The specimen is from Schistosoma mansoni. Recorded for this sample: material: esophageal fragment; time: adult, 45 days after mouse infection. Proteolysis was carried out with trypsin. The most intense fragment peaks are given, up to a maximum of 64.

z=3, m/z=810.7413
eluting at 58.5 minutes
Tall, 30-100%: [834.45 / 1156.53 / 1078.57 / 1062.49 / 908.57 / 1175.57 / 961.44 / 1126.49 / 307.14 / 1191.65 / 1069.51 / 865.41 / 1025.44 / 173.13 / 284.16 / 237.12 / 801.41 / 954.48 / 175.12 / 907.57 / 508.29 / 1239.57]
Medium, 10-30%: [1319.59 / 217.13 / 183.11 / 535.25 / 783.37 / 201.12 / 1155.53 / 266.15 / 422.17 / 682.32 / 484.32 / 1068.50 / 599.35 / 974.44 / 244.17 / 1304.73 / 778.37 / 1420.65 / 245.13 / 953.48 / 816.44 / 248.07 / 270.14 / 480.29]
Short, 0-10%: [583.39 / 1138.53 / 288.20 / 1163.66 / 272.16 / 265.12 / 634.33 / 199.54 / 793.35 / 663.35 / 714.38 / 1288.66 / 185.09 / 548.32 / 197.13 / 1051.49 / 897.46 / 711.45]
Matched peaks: 173.13 [a_2], 175.12 [y_1], 183.11 [b_2-18], 201.12 [b_2], 217.13 [internal PF-28], 244.17 [a_3], 245.13 [internal PF], 248.07 [internal C(+57.02)S], 266.15 [y_4-17^2+], 272.16 [b_3], 288.20 [y_2], 480.29 [a_5], 484.32 [y_4-64], 508.29 [b_5], 548.32 [y_4], 599.35 [y_5-64], 663.35 [y_5], 714.38 [y_6-64], 778.37 [y_6], 801.41 [y_7-64], 816.44 [b_8-18], 834.45 [b_8], 865.41 [y_7], 961.44 [y_8-64], 1025.44 [y_8], 1062.49 [y_9-64], 1078.57 [b_10], 1126.49 [y_9], 1163.66 [a_11], 1175.57 [y_10-64], 1191.65 [b_11], 1239.57 [y_10], 1288.66 [y_11-64], 1304.73 [b_12]
Proposed peptide: SIAVHPTQPFILTC(+57.02)SDDM(+15.99)LIR
Conf.: 0.99
Modifications: carbamidomethylation on C14 and oxidation on M18 | Molecular formula: C106H172N28O33S2 | Precursor mass error: -2.6 ppm | Share of listed intensity explained: 59% | Bonds covered: 14 of 20 | Protein match: Beta'-coat protein (A0A3Q0KCM5) | Organism: Schistosoma mansoni | Residues whose order the peaks leave open: S1-I2, V4-H5, P6-Q8, P9-F10, M18-L19